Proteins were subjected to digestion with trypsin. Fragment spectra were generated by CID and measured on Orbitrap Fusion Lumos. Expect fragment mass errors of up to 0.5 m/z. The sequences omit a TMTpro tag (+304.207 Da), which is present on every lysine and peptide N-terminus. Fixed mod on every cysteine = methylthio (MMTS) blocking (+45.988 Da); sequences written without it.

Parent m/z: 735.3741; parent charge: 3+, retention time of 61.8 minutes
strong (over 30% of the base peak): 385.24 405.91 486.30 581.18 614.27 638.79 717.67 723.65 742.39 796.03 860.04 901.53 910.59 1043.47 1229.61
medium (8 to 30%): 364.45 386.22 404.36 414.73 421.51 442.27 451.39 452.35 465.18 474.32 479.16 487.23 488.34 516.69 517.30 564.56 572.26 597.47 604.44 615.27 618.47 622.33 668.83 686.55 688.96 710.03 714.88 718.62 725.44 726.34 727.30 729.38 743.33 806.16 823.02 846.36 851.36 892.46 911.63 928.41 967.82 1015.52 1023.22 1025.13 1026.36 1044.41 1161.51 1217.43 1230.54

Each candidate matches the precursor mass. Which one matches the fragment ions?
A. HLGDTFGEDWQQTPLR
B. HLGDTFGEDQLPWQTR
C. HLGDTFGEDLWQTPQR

Choice A (HLGDTFGEDWQQTPLR).

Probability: 99%
Peaks accounted for: 638.79 b9++, 860.04 b12++, 796.03 b11++, 385.24 y3+, 910.59 b13++, 901.53 b13-H2O++, 486.30 y4+, 581.18 b8++, 614.27 y5+, 1043.47 y8+, 742.39 y6+, 1229.61 y10+, 1015.52 b15++, 928.41 y7+, 442.27 b1+, 1230.54 y10+ isotope, 414.73 b5++, 1044.41 y8+ isotope, 488.34 b6++, 364.45 b4++, 729.38 precursor-H2O+++, 688.96 y11++, 487.23 y4+ isotope, 386.22 y3+ isotope, 1161.51 b8+, 572.26 b8-H2O++, 743.33 y6+ isotope